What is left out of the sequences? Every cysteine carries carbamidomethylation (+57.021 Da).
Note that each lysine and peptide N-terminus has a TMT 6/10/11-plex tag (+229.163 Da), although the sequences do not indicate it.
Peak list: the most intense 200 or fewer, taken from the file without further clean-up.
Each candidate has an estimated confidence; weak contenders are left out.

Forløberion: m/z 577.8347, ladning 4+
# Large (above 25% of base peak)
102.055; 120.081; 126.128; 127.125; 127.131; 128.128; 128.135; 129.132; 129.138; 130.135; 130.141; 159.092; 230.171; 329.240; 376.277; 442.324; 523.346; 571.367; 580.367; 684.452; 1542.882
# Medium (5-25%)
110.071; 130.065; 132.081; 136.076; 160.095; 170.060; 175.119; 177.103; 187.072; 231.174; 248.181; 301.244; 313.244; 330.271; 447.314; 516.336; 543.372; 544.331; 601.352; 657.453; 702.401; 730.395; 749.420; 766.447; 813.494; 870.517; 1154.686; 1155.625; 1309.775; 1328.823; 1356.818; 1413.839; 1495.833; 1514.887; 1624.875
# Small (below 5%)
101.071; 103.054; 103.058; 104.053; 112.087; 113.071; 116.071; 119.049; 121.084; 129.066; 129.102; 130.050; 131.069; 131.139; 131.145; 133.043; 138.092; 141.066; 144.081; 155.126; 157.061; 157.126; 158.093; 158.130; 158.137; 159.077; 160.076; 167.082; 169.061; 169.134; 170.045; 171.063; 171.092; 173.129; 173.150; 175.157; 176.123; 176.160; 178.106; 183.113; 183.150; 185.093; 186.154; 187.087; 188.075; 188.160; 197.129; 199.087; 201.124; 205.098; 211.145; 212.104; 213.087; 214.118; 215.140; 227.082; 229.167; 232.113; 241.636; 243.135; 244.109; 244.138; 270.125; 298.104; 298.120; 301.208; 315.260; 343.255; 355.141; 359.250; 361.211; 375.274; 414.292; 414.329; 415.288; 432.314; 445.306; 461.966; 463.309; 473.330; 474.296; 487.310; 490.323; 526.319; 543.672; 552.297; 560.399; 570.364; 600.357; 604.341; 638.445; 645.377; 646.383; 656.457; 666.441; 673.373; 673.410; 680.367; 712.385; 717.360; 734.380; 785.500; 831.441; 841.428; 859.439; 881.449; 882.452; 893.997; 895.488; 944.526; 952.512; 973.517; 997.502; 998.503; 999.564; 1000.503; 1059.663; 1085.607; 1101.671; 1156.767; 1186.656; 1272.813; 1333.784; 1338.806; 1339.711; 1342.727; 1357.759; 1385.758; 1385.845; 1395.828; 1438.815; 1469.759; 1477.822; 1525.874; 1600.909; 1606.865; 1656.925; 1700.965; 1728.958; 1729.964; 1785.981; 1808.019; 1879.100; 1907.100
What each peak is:
mz,ion
376.277,y1
523.346,y2
580.367,y3
766.447,y4
895.488,y5
952.512,y6
1309.775,y7
1438.815,y8
1495.833,y9
1624.875,y10
329.240,b1
442.324,b2
571.367,b3
684.452,b4
813.494,b5
870.517,b6
999.564,b7
1356.818,b8
1413.839,b9
1542.882,b10
1728.958,b11
1785.981,b12
359.250,y1-NH3
749.420,y4-NH3
646.383,y7-H2O++
1477.822,y9-H2O
1606.865,y10-H2O
666.441,b4-H2O
1338.806,b8-H2O
1395.828,b9-H2O
301.244,a1
414.329,a2
543.372,a3
656.457,a4
785.500,a5
1328.823,a8
1385.845,a9
1514.887,a10
1700.965,a11
159.077,int(EG-CO)
169.061,int(EG-H2O)
177.103,int(GF-CO)
187.072,int(EG)
205.098,int(GF)
215.140,int(LE-CO)
243.135,int(LE)
244.109,int(WG)
415.288,int(KG)
487.310,int(EK)
526.319,int(GEK-H2O)
544.331,int(GEK)
601.352,int(GEKG)
673.373,int(EGEK)
102.055,imm E
120.081,imm F
159.092,imm W
230.171,tag ion
126.128,reporter ion
127.125,reporter ion
127.131,reporter ion
128.128,reporter ion
128.135,reporter ion
129.132,reporter ion
129.138,reporter ion
130.135,reporter ion
130.141,reporter ion
131.139,reporter ion
131.145,reporter ion
103.058,imm E iso1
121.084,imm F iso1
160.095,imm W iso1
178.106,int(GF-CO) iso1
188.075,int(EG) iso1
231.174,tag ion iso1
244.138,int(LE) iso1
1729.964,b11 iso1
Peptide candidates:
#1 VLELEGEKGEWGFK [0.99]
Modified residues: only the fixed ones; Formula: C99[13C]12H173N20[15N]3O29; Theoretical neutral mass: 2307.3083 Da; Share of listed intensity explained: 80%; Bond coverage: 13 of 13; Protein match: COP9 signalosome complex subunit 2 (COPS2, P61201); Residues: 57-70; Measured neutral mass: 2307.310 Da; Order not fixed by the main ion series: none

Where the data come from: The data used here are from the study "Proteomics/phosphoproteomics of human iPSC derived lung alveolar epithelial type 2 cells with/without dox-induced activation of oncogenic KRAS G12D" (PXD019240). The sample was taken from Homo sapiens. Conditions of this sample: strain: iPSC line with NKX2-1 GFP and SFTPC tdTomato reporters; material: iPSC-derived alveolar epithelial type 2 cells; genotype: doxycycline-inducible KRAS G12D in AAVS1; extract: whole proteome; tmt mix: doxycycline vs vehicle. Proteins were cut into peptides with trypsin. Mass spectrometer used: Q Exactive HF-X. Charge deconvolution was applied to those fragments whose charge was readable.